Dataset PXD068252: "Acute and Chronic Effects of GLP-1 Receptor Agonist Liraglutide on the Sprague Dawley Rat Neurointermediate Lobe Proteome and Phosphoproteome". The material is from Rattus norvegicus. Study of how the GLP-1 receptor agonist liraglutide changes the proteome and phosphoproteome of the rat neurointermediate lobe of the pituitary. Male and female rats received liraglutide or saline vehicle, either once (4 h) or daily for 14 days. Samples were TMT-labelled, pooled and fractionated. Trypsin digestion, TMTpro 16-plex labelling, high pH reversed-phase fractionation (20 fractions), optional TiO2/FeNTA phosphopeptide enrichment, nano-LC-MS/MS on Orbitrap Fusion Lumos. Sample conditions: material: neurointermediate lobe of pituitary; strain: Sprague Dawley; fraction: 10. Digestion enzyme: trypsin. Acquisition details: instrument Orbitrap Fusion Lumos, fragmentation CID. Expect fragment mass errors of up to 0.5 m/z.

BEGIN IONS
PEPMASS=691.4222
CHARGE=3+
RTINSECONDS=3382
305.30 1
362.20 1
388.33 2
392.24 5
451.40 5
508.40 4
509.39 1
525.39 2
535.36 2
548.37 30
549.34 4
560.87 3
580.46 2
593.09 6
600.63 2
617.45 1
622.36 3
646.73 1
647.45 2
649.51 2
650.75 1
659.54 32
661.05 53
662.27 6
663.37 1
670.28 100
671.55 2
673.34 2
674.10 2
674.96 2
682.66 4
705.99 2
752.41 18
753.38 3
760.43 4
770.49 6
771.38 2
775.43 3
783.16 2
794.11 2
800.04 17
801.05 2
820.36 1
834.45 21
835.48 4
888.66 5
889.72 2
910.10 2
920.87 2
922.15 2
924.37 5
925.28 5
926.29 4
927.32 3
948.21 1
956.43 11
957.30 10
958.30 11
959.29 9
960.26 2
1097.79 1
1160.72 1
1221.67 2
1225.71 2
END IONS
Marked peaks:
451.40 y1 +K[TMTpro]
508.40 y2 +G
752.41 y4 +PM[Oxidation]
593.09 y5^2 +K[TMTpro]
649.51 y6^2 +L
775.43 b4
888.66 b5 +L
661.05 b6^2 +K[TMTpro]
509.39 y2 M+1
753.38 y4 M+1
889.72 b5 M+1
Matches:
- [TMTpro]-GYHLLK[TMTpro]PM[Oxidation]GK[TMTpro], probability 99%
Modifications: a TMTpro tag on the N-terminus, a TMTpro tag on K6, oxidation on M8 and a TMTpro tag on K10; Elemental formula: C77[13C]21H161N17[15N]6O22S; Calculated monoisotopic mass: 2071.2434 Da; Share of listed intensity explained: 23%; From protein: Synaptic vesicle membrane protein VAT-1 homolog (Vat1, Q3MIE4); Protein positions: 283-292; Taxon: Rattus norvegicus